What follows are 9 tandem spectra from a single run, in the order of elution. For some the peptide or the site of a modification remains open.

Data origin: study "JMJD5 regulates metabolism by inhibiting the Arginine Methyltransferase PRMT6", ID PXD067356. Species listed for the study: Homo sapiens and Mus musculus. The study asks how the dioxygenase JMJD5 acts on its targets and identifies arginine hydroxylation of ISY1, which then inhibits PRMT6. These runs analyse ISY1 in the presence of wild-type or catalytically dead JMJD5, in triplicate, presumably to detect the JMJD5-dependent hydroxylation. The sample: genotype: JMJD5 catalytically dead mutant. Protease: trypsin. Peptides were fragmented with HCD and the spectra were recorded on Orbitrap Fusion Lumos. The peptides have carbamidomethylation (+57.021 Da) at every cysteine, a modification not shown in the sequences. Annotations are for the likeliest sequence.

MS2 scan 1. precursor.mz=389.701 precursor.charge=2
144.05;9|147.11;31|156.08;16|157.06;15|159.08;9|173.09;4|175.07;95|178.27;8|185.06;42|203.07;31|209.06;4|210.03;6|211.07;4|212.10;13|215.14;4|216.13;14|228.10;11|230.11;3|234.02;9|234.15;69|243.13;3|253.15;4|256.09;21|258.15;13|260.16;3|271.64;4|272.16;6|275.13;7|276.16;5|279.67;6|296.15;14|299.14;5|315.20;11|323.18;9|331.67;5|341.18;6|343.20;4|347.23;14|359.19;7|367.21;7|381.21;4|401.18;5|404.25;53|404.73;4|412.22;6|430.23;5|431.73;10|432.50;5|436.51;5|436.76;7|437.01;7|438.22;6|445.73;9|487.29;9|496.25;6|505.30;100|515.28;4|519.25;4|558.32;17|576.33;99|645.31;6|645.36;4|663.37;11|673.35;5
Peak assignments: 147.11: y1, 159.08: SA internal, 173.09: AT internal, 175.07: a2, 185.06: b2-H2O, 203.07: b2, 212.10: ATG-H2O internal, 216.13: y2-H2O, 230.11: ATG internal, 234.15: y2, 253.15: y5++, 256.09: b3-H2O, 258.15: GLS internal, 272.16: TGL internal, 279.67: y6-H2O++, 323.18: y7-H2O++, 343.20: ATGL internal, 347.23: y3, 359.19: TGLS internal, 404.25: y4, 487.29: y5-H2O, 505.30: y5, 558.32: y6-H2O, 576.33: y6, 645.36: y7-H2O, 663.37: y7
Rank 1: DSATGLSK (very high)

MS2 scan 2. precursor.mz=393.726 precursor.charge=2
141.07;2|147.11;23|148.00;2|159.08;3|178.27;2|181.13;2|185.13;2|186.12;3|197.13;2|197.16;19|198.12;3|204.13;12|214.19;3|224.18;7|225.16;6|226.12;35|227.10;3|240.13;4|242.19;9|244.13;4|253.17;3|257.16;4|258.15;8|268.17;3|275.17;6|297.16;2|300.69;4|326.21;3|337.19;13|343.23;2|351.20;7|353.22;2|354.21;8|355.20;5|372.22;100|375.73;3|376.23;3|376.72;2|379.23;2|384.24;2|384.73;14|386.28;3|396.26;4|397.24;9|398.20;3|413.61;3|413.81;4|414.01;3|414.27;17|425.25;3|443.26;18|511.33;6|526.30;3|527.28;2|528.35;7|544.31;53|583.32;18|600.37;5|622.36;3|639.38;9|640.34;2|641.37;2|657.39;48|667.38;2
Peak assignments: 147.11: y1, 186.12: y2-H2O, 204.13: y2, 253.17: b2-NH3, 337.19: y6++, 354.21: b3-NH3, 398.20: y4-H2O, 583.32: b5, 640.34: b6
Rank 1: IRTPDGK (moderate)
Apparently also in the isolation window: KLTAPQK, charge 2, m/z 393.25; its peaks: 242.19: b2, 275.17: y2, 343.23: b3, 372.22: y3, 414.27: b4, 443.26: y4, 544.31: y5, 639.38: b6, 657.39: y6

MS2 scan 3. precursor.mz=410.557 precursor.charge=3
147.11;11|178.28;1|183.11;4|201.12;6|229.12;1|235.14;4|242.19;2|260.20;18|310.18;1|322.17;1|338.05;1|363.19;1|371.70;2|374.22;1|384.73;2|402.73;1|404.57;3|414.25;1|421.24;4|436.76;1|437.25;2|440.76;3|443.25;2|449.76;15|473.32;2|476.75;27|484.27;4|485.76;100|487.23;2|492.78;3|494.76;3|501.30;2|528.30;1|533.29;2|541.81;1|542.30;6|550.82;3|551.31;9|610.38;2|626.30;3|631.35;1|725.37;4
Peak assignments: 147.11: y1, 235.14: a2, 374.22: y6++, 402.73: y7++, 473.32: y4, 484.27: y8++, 610.38: y5
Rank 1: YVYGHHGIRK (high)

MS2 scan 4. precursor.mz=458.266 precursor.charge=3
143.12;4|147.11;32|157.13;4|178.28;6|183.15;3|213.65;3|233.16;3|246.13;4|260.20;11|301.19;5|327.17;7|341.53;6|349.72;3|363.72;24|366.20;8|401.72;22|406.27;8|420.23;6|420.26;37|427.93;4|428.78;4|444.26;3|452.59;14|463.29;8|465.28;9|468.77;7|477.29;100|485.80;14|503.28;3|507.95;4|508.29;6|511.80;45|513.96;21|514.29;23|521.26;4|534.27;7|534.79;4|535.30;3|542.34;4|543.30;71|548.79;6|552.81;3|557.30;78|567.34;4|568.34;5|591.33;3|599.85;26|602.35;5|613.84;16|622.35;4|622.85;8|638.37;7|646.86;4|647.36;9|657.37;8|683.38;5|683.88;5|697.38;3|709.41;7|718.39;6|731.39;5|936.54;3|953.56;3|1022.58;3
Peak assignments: 147.11: y1, 213.65: b3++, 260.20: y2, 363.72: b7++, 420.23: y3, 420.26: b8++, 452.59: p-NH3+++, 468.77: b9-NH3++, 477.29: b9++, 534.27: y4, 543.30: y10-H2O++, 548.79: b10-NH3++, 557.30: b10++, 567.34: b5-NH3, 599.85: y11-H2O++, 613.84: b11++, 638.37: b6-NH3, 647.36: y5, 709.41: b7-NH3, 718.39: y6, 936.54: b9-NH3, 953.56: b9
Rank 1: RLRASAALNCLK (very high)

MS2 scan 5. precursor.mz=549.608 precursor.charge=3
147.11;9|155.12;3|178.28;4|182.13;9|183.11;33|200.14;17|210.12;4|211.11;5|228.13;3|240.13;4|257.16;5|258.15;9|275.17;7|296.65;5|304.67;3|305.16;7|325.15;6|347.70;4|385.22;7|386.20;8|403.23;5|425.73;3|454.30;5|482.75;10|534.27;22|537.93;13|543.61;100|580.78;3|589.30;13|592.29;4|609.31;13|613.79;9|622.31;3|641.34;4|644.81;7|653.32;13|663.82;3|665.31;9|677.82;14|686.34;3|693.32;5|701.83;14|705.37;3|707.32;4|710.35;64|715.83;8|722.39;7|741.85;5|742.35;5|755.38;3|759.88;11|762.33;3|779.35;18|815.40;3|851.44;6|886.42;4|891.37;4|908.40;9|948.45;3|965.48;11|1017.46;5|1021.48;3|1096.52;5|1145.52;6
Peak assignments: 147.11: y1, 200.14: a2, 210.12: b2-H2O, 211.11: b2-NH3, 228.13: b2, 257.16: y2-H2O, 258.15: y2-NH3, 275.17: y2, 304.67: b5-H2O++, 305.16: b5-NH3++, 325.15: b3-NH3, 385.22: y3-H2O, 386.20: y3-NH3, 403.23: y3, 425.73: b7-H2O++, 482.75: b8-H2O++, 534.27: y4, 543.61: p-H2O+++, 580.78: y9-NH3++, 589.30: y9++, 609.31: b5-NH3, 613.79: b10-H2O++, 644.81: y10-NH3++, 653.32: y10++, 665.31: y5, 677.82: b11-H2O++, 701.83: y11-NH3++, 710.35: y11++, 722.39: b6-NH3, 741.85: b12-H2O++, 742.35: b12-H2O++ M+1, 759.88: y12++, 762.33: y6-NH3, 779.35: y6, 851.44: b7-NH3, 891.37: y7-NH3, 908.40: y7, 965.48: b8-NH3, 1021.48: y8, 1096.52: b9-NH3
Rank 1: QVNQRIENMMQQK (very high)

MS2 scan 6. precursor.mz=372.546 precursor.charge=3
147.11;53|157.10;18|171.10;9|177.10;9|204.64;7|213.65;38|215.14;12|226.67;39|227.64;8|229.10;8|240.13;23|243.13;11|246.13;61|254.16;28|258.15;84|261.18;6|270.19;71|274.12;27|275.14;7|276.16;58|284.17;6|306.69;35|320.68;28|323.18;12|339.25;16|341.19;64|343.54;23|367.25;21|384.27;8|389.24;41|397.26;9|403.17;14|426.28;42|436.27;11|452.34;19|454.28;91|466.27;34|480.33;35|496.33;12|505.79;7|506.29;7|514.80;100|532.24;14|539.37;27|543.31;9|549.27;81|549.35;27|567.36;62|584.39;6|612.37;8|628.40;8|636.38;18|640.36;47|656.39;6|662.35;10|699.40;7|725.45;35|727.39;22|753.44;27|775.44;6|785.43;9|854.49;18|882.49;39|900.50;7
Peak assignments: 147.11: y1, 157.10: a2, 171.10: b3++, 215.14: IE-CO internal, 227.64: b4++, 243.13: IE internal, 246.13: LC-CO internal, 254.16: PR internal, 258.15: y2-H2O, 274.12: LC internal, 275.14: y4++, 276.16: y2, 323.18: b3-H2O, 341.19: b3, 343.54: y8+++, 367.25: PRL internal, 389.24: y3, 403.17: CIE internal, 426.28: a4, 436.27: b4-H2O, 454.28: b4, 466.27: y7++, 480.33: PRLL internal, 505.79: y8-H2O++, 506.29: y8-NH3++, 514.80: y8++, 532.24: y4-NH3, 539.37: a5, 543.31: RLLC internal, 549.27: y4, 549.35: b5-H2O, 567.36: b5, 640.36: PRLLC internal, 662.35: y5, 699.40: a6, 727.39: b6, 753.44: PRLLCI internal, 775.44: y6
Rank 1: SPRLLCIEK (very high)

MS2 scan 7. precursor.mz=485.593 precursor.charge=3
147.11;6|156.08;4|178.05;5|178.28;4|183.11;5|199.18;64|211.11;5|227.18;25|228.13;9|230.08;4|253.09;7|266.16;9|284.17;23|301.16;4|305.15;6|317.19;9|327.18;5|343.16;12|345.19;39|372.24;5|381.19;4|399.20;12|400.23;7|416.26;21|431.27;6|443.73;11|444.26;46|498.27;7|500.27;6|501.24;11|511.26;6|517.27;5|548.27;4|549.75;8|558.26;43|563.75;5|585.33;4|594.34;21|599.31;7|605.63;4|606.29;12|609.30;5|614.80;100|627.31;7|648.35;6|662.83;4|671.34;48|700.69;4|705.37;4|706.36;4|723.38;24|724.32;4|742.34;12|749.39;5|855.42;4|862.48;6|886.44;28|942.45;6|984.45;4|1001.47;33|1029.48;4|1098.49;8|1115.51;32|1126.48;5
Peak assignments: 147.11: y1, 199.18: a2, 227.18: b2, 228.13: LN internal, 230.08: ND internal, 343.16: LND internal, 431.27: y3, 443.73: y6++, 501.24: y7++, 549.75: y8-NH3++, 558.26: y8++, 594.34: y4, 606.29: y9-NH3++, 614.80: y9++, 662.83: y10-NH3++, 671.34: y10++, 705.37: y5-H2O, 706.36: y5-NH3, 723.38: y5, 886.44: y6, 984.45: y7-NH3, 1001.47: y7, 1098.49: y8-NH3, 1115.51: y8
Rank 1: ILLNDYEYRQK (very high)
Apparently also in the isolation window: RSTVFGTLHVAHSSSLDEVDHK, charge 5, m/z 485.25; its peaks: 284.17: y2, 345.19: b3, 399.20: y3, 444.26: b4, 498.27: y4, 627.31: y5, 648.35: b6, 742.34: y6, 749.39: b7, 855.42: y7, 862.48: b8, 942.45: y8, 1029.48: y9

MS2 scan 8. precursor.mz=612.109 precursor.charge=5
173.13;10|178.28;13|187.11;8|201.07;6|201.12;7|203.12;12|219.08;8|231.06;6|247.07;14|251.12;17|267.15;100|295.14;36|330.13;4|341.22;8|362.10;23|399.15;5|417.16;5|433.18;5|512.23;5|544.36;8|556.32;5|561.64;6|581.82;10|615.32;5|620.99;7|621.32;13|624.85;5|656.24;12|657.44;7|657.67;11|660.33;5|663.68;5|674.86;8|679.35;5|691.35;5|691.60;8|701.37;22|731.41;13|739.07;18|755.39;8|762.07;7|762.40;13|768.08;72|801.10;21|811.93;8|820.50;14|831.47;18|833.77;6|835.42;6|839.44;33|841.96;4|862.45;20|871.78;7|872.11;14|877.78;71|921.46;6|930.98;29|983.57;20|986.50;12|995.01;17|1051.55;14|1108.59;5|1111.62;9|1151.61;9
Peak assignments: 173.13: SL-CO internal, 187.11: VS internal, 201.12: SL internal, 219.08: MD-CO internal, 231.06: DD internal, 247.07: MD internal, 267.15: a2, 295.14: b2, 330.13: DDV internal, 362.10: MDD internal, 417.16: DDVS internal, 544.36: y4, 556.32: y8++, 620.99: y14+++, 621.32: y14+++ M+1, 624.85: y9++, 656.24: b5, 657.44: y5, 663.68: y15+++, 701.37: y16+++, 739.07: y17+++, 755.39: y11++, 768.08: y18+++, 801.10: y19+++, 811.93: y12++, 820.50: y6, 839.44: y20+++, 862.45: y13++, 877.78: y21+++, 921.46: y22+++, 930.98: y14++, 983.57: y7, 986.50: y15-NH3++, 995.01: y15++, 1051.55: y16++, 1111.62: y8, 1151.61: y18++
Rank 1: FFMDDVSLIQHTLTCHQYYLQLRK (very high)

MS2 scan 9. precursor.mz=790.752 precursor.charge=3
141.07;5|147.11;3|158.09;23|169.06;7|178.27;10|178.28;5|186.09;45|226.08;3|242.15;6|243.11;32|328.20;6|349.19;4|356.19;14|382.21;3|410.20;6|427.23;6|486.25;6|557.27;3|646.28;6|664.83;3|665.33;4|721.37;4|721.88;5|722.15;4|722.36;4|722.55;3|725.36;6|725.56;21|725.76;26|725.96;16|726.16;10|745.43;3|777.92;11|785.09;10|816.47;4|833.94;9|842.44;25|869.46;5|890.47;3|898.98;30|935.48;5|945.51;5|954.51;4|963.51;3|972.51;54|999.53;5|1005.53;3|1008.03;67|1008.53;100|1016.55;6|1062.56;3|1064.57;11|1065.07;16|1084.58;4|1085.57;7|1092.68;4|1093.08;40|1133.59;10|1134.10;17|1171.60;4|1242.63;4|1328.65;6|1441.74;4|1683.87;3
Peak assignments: 147.11: y1, 158.09: a2, 169.06: b2-NH3, 186.09: b2, 226.08: b3-NH3, 242.15: AGL internal, 243.11: b3, 328.20: a4, 349.19: y3, 356.19: b4, 410.20: b5-NH3, 427.23: b5, 486.25: y4, 557.27: b6-NH3, 646.28: y5, 664.83: y11++, 665.33: y11++ M+1, 721.37: y12++, 721.88: y12++ M+1, 777.92: y13++, 842.44: y14++, 890.47: y15-NH3++, 898.98: y15++, 963.51: y16-H2O++, 972.51: y16++, 999.53: y17-NH3++, 1008.03: y17++, 1008.53: y17++ M+1, 1064.57: y18++, 1065.07: y18++ M+1, 1084.58: y19-NH3++, 1085.57: y9, 1093.08: y19++, 1328.65: y11, 1441.74: y12, 1683.87: y14
Rank 1: NAGLAFIELINEGRLLCHAMK (very high)